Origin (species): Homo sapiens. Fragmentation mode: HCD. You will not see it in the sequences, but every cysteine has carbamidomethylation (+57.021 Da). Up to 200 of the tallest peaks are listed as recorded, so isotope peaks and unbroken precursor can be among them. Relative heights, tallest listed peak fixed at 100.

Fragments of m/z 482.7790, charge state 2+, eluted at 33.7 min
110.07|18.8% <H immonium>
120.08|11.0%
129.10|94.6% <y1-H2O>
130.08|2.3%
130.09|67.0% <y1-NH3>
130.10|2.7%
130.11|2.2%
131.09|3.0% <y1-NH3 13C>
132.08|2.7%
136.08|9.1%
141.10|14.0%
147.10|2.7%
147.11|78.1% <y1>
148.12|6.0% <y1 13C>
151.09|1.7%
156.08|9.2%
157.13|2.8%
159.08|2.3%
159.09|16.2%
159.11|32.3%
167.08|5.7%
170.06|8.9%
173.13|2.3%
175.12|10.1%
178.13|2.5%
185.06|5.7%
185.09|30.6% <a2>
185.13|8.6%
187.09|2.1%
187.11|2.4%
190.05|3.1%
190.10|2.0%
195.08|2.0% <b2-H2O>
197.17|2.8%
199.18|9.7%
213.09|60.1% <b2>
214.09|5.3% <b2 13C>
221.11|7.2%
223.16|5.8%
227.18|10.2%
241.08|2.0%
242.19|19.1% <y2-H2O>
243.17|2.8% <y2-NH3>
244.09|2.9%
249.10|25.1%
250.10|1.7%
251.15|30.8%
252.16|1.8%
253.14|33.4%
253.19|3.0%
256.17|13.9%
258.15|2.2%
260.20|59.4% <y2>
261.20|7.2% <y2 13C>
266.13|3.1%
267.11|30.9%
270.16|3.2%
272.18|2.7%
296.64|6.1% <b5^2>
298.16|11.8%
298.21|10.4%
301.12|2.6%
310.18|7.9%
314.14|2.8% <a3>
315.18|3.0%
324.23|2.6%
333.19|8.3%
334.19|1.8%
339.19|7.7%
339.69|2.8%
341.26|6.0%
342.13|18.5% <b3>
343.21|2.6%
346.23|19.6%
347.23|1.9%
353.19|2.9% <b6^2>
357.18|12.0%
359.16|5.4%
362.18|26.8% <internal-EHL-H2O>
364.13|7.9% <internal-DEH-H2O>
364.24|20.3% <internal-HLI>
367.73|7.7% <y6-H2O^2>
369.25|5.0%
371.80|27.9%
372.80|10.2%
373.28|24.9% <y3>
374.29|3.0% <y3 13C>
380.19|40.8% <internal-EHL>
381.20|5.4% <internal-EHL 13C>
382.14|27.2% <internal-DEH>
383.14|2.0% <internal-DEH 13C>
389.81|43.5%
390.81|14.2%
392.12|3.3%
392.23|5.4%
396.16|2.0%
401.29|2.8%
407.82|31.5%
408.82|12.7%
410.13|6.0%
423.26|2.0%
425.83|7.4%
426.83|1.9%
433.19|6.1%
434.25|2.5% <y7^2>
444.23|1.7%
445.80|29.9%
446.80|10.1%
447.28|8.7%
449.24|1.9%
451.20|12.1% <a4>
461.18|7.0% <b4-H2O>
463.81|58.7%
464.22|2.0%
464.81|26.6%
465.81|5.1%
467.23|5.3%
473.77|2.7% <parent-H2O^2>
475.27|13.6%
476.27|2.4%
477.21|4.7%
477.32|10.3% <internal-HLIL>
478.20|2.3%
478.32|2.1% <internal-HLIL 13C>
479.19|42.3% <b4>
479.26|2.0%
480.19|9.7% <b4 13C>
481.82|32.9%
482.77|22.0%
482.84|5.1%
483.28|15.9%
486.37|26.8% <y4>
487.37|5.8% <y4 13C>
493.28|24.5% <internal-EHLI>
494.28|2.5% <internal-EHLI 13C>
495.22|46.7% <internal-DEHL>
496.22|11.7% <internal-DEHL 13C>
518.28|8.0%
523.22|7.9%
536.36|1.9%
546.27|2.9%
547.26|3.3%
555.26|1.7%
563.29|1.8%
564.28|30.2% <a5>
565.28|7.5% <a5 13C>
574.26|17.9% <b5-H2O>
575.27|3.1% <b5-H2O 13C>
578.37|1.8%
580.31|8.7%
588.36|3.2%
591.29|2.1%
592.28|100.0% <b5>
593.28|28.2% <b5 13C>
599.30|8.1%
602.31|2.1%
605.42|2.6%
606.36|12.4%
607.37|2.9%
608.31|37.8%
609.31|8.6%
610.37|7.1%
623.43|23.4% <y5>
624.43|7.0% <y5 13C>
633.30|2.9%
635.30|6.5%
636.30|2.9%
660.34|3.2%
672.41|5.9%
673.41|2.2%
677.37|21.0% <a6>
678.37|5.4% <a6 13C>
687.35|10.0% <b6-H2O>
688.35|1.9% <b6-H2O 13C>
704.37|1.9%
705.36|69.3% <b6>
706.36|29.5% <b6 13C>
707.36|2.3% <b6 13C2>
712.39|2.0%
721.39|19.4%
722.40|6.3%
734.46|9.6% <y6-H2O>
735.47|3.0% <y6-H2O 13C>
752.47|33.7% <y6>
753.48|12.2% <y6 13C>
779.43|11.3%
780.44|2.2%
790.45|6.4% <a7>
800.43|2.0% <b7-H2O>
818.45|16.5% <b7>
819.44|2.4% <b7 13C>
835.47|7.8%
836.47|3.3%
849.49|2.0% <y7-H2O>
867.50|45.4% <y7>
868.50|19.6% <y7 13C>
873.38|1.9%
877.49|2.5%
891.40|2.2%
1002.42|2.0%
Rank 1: PDEHLILK [high]
Modifications: none
Precursor mass error: +4.7 ppm
Share of listed intensity explained: 55%
Bonds covered: 7 of 7
Precursor neutral mass: 963.543 Da